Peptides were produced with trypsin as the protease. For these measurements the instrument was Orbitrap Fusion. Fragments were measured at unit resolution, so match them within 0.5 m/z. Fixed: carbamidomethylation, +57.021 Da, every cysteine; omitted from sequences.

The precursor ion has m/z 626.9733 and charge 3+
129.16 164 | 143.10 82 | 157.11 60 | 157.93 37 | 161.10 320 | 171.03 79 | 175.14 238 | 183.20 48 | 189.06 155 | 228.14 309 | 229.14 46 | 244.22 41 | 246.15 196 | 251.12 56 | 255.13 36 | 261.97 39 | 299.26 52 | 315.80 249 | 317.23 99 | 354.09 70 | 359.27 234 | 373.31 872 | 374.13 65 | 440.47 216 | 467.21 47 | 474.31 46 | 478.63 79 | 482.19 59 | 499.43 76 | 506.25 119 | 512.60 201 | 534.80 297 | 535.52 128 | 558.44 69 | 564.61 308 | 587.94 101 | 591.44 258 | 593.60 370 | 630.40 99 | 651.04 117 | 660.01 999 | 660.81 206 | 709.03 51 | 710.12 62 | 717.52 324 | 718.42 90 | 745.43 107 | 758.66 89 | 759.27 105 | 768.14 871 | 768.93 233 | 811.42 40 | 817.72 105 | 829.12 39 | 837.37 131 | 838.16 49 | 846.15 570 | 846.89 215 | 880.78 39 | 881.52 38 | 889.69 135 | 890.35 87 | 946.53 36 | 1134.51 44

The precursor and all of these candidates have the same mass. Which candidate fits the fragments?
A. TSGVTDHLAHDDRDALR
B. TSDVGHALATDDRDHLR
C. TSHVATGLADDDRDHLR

Chosen: A (TSGVTDHLAHDDRDALR). Compare the matched b and y ions: 20 for A, 8 for B and 8 for C.

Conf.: confident, 99%
Identified fragments: 175.14 -> y1, 359.27 -> y3, 474.31 -> y4, 630.40 -> y5, 315.80 -> y5^2, 745.43 -> y6, 373.31 -> y6^2, 499.43 -> y8^2, 534.80 -> y9^2, 591.44 -> y10^2, 660.01 -> y11^2, 440.47 -> y11^3, 717.52 -> y12^2, 768.14 -> y13^2, 512.60 -> y13^3, 817.72 -> y14^2, 846.15 -> y15^2, 564.61 -> y15^3, 889.69 -> y16^2, 593.60 -> y16^3, 189.06 -> b2, 246.15 -> b3, 811.42 -> b8, 1134.51 -> b11, 157.11 -> y1-18, 651.04 -> y11-18^2, 171.03 -> b2-18, 228.14 -> b3-18, 161.10 -> a2, 317.23 -> a4